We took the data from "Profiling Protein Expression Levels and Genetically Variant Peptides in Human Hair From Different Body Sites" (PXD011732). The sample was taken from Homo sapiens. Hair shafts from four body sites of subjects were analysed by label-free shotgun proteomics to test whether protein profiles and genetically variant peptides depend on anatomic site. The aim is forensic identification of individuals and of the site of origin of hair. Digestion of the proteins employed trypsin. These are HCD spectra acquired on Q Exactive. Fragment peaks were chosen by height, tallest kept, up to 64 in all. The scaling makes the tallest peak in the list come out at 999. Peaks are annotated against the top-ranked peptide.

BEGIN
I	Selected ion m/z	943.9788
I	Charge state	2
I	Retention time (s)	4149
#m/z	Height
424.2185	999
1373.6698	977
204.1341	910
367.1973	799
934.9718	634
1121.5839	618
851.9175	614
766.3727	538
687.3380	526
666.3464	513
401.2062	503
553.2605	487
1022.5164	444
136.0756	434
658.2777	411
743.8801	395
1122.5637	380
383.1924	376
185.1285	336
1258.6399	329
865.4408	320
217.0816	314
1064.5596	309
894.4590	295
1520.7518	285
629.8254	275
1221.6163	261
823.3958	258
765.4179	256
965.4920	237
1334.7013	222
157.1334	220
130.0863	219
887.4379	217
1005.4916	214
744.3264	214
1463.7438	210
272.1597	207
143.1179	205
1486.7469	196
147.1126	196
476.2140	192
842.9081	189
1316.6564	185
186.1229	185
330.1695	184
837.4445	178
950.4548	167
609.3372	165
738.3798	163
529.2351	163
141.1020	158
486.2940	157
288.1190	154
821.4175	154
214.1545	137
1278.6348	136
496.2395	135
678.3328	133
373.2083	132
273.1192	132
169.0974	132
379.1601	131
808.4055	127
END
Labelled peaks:
y(1) +K[Carbamidomethyl]: 204.1341
y(2) +Y: 367.1973
y(3) +G: 424.2185
y(4) +E: 553.2605
y(5) +L: 666.3464
y(6) +V: 765.4179
y(7) +E: 894.4590
y(8) +Q: 1022.5164
y(9) +V: 1121.5839
y(10) +H: 1258.6399
y(10)²⁺: 629.8254
y(11) +D: 1373.6698
y(11)²⁺: 687.3380
y(12) +L: 1486.7469
y(12)²⁺: 743.8801
y(13)²⁺ +E: 808.4055
y(14)²⁺ +S: 851.9175
y(15)²⁺ +A: 887.4379
b(2) +LA: 185.1285
b(3) +S: 272.1597
b(4) +E: 401.2062
b(7) +LDH: 766.3727
b(8) +V: 865.4408
b(11) +QEV: 1221.6163
b(12) +L: 1334.7013
b(13) +E: 1463.7438
b(14) +G: 1520.7518
y(1)-H2O: 186.1229
y(8)-NH3: 1005.4916
y(11)-H2O²⁺: 678.3328
y(14)-H2O²⁺: 842.9081
b(4)-H2O: 383.1924
a(2): 157.1334
a(4): 373.2083
a(7): 738.3798
a(8): 837.4445
p-H2O²⁺: 934.9718
int SE: 217.0816
int ASE: 288.1190
immonium Y: 136.0756
Candidates, best first: {"LASELDHVQEVLEGYK[Carbamidomethyl]": 0.60, "LASELDHVQEVLE[Carbamidomethyl]GYK": 0.10}
Too few site-determining ions to place the modification firmly.
Neutral mass: 1885.943 Da